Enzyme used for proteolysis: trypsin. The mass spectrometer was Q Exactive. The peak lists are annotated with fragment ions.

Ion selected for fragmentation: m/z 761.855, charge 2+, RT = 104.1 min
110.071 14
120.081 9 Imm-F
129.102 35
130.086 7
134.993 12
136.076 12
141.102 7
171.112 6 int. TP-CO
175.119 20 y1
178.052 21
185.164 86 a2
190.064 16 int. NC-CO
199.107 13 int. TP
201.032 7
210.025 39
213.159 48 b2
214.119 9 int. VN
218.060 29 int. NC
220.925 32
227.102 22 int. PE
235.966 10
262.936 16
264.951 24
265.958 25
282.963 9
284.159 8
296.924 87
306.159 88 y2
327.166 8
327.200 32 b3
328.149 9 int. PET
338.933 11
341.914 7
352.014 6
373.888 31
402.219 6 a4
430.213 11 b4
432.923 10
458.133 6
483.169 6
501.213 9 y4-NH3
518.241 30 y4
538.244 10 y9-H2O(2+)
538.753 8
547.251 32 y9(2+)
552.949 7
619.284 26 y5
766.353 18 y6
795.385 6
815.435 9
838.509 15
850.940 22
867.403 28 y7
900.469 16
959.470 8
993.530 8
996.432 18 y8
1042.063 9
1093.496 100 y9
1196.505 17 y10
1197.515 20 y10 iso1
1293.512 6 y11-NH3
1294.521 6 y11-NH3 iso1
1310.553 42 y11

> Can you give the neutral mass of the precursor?
By the relation M = (m/z − 1.00728) × 2, M is 1521.695 Da.

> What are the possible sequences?
LVNCPETFTPDMR
Assignment confidence: 99%
Other candidates: none in contention

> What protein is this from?
Pyruvate dehydrogenase phosphatase regulatory subunit, mitochondrial (PDPR, Q8NCN5, Homo sapiens), residues 354 to 366.

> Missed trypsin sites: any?
There are none.

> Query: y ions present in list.
y1, y2, y4, y5, y6, y7, y8, y9, y10 and y11.

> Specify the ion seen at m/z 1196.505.
At m/z 1196.505: y10, corresponding to the last 10 residues (CPETFTPDMR), charge 1+.